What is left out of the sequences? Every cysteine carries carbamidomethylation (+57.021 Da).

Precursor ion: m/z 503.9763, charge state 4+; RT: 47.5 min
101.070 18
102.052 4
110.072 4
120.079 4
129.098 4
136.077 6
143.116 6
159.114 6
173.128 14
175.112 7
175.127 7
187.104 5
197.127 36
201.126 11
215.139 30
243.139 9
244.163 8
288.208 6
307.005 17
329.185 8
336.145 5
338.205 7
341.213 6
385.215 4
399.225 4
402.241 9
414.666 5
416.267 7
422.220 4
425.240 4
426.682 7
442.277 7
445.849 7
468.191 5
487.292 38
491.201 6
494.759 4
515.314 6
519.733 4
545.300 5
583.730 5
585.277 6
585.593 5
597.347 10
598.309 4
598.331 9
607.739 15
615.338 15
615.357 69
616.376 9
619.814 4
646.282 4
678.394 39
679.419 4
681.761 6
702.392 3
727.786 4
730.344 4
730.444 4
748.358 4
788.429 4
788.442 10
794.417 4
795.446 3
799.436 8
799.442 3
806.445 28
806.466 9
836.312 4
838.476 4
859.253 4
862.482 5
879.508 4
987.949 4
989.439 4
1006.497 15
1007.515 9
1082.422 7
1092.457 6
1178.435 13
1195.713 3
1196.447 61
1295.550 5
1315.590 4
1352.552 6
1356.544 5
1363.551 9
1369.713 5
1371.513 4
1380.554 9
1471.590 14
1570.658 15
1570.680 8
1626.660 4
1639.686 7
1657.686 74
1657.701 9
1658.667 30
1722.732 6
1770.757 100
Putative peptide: unassigned
Measured neutral mass: 2011.876 Da

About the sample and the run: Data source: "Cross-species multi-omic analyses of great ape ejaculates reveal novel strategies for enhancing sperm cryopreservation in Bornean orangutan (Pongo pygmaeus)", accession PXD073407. Organisms in this study: Pan troglodytes and Pongo pygmaeus. Proteolytic enzyme: trypsin. Instrument for these spectra: Orbitrap Fusion.